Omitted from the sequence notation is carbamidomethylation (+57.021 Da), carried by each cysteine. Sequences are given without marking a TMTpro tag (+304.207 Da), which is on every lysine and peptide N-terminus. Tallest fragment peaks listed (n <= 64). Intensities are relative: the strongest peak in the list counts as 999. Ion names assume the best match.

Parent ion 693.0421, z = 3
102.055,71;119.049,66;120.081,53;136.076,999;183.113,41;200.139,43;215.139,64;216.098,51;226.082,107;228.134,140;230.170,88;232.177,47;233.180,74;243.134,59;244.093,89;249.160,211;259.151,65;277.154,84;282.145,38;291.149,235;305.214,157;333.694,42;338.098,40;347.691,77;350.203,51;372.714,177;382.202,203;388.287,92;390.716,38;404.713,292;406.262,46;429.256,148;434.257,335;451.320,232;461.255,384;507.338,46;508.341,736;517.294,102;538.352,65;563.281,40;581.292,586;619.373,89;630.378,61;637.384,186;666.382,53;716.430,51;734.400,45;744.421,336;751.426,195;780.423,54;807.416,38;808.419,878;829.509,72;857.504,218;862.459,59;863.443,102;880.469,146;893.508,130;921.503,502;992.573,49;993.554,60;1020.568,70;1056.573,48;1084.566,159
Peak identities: 102.055 -> immonium E, 136.076 -> immonium Y, 200.139 -> internal LN-CO, 215.139 -> internal IE-CO, 216.098 -> internal EN-CO, 226.082 -> internal EN-H2O, 228.134 -> internal LN, 243.134 -> internal IE, 244.093 -> internal EN, 249.160 -> internal LY-CO, 277.154 -> internal LY, 305.214 -> intact tag, 406.262 -> a1, 434.257 -> b1, 451.320 -> y1, 508.341 -> y2, 517.294 -> b2-CH4SO, 563.281 -> b2-H2O, 581.292 -> b2, 619.373 -> y3-H2O, 630.378 -> b3-CH4SO, 637.384 -> y3, 666.382 -> a3, 734.400 -> y4-NH3, 744.421 -> b4-CH4SO, 751.426 -> y4, 780.423 -> a4, 808.419 -> b4, 857.504 -> b5-CH4SO, 862.459 -> y5-H2O, 863.443 -> y5-NH3, 880.469 -> y5, 893.508 -> a5, 921.503 -> b5, 993.554 -> y6, 1020.568 -> b6-CH4SO, 1056.573 -> a6, 1084.566 -> b6
Call: EM(ox)LNLYIENEGK
ID confidence: almost certain, 99%
Competing matches: nothing close
Theoretical neutral mass: 2076.1058 Da
Share of listed intensity explained: 75%
Cleavages seen: 10 of 11
Protein match: Heat shock 70 kDa protein 4 (HSPA4, P34932)
Taxon: Homo sapiens
Residues whose order the peaks leave open: L3-N4

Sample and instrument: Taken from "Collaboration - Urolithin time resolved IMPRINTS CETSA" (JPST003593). Biological source: Homo sapiens. Sample conditions: strain: HEK293; material: cells; fraction: 8. The digesting enzyme was trypsin. Spectra were recorded on Q Exactive using HCD fragmentation.